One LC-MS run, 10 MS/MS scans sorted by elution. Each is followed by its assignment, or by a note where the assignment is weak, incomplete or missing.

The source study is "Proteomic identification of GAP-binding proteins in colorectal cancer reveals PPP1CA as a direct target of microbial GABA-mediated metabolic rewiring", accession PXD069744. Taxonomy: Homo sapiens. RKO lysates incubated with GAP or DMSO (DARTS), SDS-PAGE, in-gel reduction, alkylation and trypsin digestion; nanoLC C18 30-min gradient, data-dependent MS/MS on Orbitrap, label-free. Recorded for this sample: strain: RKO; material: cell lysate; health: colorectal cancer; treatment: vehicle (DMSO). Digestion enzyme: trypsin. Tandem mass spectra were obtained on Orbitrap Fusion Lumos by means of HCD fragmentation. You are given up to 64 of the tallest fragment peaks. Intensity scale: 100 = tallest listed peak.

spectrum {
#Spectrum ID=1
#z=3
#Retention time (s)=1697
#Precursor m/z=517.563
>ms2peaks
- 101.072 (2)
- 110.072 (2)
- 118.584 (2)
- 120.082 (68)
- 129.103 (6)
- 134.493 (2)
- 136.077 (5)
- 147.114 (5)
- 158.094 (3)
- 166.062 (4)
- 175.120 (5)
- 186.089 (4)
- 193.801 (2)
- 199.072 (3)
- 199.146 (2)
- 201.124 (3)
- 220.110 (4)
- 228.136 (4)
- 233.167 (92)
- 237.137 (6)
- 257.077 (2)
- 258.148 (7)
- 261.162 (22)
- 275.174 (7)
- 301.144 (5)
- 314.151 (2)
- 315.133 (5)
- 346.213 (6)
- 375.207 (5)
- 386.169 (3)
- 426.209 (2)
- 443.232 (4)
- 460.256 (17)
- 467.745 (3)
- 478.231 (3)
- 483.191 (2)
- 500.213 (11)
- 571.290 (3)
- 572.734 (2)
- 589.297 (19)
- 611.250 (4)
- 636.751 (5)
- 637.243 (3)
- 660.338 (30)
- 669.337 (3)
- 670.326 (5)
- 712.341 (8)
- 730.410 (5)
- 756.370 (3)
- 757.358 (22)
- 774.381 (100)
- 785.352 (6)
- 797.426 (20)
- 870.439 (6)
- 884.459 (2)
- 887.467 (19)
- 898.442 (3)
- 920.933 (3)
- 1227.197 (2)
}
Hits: no peptide assigned
Measured neutral mass: 1549.667 Da

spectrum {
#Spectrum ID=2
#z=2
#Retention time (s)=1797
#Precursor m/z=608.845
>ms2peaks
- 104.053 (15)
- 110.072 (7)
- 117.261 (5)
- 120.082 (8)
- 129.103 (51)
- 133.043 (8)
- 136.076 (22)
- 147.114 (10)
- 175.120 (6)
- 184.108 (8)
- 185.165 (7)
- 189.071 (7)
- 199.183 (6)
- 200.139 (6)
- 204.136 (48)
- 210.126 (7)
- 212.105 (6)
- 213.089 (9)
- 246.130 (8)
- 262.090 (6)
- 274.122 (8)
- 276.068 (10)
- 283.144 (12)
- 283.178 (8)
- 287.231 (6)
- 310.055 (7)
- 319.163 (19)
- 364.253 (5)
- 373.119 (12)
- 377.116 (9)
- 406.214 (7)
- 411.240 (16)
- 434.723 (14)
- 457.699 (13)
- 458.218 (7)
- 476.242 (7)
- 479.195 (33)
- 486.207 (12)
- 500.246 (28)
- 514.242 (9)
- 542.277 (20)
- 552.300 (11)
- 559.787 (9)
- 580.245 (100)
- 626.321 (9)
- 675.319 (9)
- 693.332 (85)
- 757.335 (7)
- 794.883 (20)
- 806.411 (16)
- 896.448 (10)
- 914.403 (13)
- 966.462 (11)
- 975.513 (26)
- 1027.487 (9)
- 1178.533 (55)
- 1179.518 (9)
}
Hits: not identified
Measured neutral mass: 1215.675 Da

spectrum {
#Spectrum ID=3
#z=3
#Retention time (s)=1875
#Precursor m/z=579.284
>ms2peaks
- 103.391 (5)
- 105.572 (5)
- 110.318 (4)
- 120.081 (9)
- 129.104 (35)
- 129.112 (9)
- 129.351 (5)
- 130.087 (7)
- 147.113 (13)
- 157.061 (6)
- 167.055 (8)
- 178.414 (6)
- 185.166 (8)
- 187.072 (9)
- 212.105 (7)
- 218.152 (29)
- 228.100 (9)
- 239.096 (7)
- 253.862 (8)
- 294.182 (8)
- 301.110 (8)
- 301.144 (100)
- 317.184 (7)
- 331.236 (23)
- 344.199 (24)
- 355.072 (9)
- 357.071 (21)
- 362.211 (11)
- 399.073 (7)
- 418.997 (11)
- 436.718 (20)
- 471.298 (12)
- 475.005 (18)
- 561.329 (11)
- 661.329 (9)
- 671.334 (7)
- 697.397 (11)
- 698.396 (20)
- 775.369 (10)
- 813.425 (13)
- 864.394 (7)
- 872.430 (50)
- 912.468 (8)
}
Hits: no reliable match
Measured neutral mass: 1734.830 Da

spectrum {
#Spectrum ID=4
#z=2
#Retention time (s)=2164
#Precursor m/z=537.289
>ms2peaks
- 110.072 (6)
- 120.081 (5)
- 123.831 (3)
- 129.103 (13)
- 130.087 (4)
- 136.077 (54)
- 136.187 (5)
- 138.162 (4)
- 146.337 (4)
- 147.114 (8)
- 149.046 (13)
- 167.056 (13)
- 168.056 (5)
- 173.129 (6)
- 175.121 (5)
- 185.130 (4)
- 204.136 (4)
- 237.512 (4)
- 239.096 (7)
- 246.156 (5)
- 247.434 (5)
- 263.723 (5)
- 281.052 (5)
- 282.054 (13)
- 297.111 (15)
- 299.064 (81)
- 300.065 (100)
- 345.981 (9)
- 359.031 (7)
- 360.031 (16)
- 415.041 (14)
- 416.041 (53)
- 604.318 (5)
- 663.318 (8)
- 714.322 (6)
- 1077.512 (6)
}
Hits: not identified
Measured neutral mass: 1072.563 Da

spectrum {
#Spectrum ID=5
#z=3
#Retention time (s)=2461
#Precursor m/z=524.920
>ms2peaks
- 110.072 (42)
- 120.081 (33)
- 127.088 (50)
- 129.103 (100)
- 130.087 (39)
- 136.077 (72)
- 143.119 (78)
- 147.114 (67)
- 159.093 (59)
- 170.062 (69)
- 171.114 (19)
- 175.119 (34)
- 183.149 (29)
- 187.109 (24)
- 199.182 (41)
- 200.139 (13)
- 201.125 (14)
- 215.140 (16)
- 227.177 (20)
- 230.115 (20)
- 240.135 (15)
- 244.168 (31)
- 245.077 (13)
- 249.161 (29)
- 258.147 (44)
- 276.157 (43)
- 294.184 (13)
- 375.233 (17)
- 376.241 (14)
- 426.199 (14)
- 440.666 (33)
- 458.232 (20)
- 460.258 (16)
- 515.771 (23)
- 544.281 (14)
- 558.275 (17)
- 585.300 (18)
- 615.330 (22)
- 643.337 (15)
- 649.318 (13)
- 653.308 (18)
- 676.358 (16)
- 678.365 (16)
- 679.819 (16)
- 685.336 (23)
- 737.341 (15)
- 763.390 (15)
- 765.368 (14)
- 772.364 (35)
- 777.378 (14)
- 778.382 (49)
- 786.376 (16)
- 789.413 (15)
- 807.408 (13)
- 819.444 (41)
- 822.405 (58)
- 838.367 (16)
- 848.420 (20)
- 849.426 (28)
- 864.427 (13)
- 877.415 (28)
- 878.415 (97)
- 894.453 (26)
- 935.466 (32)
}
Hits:
- KDVDEAHYAYSFK - high, 85%
Formula: C72H101N17O23
Intensity explained: 24%
Measured neutral mass: 1571.738 Da
Fragment matches: {"110.072": "imm. H", "120.081": "imm. F", "129.103": "y1-H2O", "130.087": "y1-NH3", "136.077": "imm. Y", "147.114": "y1", "294.184": "y2", "458.232": "b4", "544.281": "y4", "778.382": "y6"}

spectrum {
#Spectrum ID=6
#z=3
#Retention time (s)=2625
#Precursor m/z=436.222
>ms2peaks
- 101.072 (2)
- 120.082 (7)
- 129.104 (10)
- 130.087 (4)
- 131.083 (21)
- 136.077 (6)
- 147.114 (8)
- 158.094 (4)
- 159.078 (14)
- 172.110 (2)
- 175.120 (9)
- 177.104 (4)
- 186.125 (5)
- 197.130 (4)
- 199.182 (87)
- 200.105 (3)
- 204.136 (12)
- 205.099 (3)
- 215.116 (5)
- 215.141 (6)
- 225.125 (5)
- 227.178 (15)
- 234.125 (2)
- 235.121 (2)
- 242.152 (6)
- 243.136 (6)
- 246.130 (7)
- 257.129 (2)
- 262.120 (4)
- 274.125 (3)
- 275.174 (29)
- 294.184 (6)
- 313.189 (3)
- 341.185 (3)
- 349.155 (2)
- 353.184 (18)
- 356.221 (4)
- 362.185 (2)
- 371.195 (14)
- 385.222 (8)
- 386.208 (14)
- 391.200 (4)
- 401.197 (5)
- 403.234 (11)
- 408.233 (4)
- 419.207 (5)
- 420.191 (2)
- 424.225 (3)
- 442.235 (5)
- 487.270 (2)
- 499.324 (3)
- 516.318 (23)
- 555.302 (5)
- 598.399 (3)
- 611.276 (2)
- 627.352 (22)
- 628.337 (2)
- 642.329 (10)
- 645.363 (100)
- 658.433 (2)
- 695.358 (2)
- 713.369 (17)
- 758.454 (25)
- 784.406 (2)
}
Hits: no confident match
Measured neutral mass: 1305.644 Da

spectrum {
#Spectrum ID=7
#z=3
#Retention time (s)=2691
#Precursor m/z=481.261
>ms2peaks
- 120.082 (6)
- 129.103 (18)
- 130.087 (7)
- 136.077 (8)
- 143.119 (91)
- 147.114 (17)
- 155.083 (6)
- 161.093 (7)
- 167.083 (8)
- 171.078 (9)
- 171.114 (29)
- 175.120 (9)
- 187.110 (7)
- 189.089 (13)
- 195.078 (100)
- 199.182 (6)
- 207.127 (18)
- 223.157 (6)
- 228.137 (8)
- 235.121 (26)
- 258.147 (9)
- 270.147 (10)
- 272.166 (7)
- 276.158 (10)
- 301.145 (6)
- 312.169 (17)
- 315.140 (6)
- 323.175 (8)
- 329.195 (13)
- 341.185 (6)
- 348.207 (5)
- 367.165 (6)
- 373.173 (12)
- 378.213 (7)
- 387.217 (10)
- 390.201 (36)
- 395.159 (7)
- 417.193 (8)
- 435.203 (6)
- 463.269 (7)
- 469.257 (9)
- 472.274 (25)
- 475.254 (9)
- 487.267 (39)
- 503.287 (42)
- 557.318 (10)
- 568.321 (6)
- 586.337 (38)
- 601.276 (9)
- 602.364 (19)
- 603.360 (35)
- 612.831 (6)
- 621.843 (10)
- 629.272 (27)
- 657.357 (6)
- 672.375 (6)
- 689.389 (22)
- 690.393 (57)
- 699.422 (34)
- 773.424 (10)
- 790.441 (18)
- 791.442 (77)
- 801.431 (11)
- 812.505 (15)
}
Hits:
- QAEALRPFGEAPR - low, 40%
- LARYHRNPTGEK - very low, 15%
Measured neutral mass: 1440.761 Da
Fragment matches (top candidate): {"120.082": "imm. F", "175.120": "y1", "301.145": "a3", "475.254": "p-H2O^3", "557.318": "y10^2", "612.831": "y11-H2O^2", "621.843": "y11^2", "657.357": "y12^2"}

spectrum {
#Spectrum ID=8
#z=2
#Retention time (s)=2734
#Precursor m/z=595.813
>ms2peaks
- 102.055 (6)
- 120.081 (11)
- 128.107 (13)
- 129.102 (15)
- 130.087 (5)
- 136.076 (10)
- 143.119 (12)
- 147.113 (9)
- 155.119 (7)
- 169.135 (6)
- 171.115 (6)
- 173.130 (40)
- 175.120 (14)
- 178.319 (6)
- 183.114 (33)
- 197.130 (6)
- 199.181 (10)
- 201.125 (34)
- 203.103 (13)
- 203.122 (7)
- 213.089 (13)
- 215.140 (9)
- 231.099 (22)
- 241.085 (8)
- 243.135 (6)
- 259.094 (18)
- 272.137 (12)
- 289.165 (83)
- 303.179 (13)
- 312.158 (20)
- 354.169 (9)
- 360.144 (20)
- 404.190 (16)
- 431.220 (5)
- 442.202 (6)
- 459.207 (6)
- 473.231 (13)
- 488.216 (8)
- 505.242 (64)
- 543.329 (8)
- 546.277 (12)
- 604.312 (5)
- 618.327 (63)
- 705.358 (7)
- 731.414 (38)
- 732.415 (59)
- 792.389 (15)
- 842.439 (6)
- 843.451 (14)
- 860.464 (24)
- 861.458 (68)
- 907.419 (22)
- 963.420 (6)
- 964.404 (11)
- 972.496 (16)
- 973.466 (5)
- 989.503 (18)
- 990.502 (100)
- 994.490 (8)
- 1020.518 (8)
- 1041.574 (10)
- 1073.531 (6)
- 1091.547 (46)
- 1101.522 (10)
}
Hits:
- GIIDSTVSDQR - high, 90%
Formula: C48H83N15O20
Intensity explained: 14%
Measured neutral mass: 1189.611 Da
Fragment matches: {"143.119": "a2", "171.115": "b2", "175.120": "y1", "303.179": "y2", "488.216": "y4-NH3", "505.242": "y4", "604.312": "y5", "705.358": "y6", "792.389": "y7", "907.419": "y8", "1020.518": "y9"}
Probable co-eluting peptide: VTEELLTDNR/2 at m/z 595.31, with b2 201.125, y2 289.165, y3 404.190, y5 618.327, y6 731.414, y8 989.503

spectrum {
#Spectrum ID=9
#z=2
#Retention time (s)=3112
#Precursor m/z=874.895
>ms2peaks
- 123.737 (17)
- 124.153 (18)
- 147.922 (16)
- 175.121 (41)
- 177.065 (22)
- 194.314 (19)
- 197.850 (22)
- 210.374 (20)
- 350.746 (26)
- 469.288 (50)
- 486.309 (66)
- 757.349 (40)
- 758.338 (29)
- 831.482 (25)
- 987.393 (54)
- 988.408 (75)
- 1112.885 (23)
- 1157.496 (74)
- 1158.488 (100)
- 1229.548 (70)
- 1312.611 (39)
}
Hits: not identified
Measured neutral mass: 1747.775 Da

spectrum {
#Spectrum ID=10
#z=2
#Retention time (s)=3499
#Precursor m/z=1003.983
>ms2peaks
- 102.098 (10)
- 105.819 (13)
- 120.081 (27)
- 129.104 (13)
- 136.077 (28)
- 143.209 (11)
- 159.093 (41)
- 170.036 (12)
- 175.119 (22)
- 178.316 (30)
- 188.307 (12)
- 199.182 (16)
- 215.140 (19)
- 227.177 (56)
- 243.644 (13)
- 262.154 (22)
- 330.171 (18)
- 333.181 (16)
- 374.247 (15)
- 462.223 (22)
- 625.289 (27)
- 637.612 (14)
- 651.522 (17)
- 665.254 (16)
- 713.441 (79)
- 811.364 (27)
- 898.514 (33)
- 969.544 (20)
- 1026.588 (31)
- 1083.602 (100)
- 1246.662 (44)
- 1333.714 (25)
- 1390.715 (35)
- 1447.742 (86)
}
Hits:
- ITDAYLDQYLWYEADK - high, 90%
Formula: C94H131N19O30
Intensity explained: 22%
Measured neutral mass: 2005.951 Da
Fragment matches: {"129.104": "y1-H2O", "136.077": "imm. Y", "159.093": "imm. W", "215.140": "b2", "330.171": "b3", "333.181": "y3", "462.223": "y4", "625.289": "y5", "811.364": "y6"}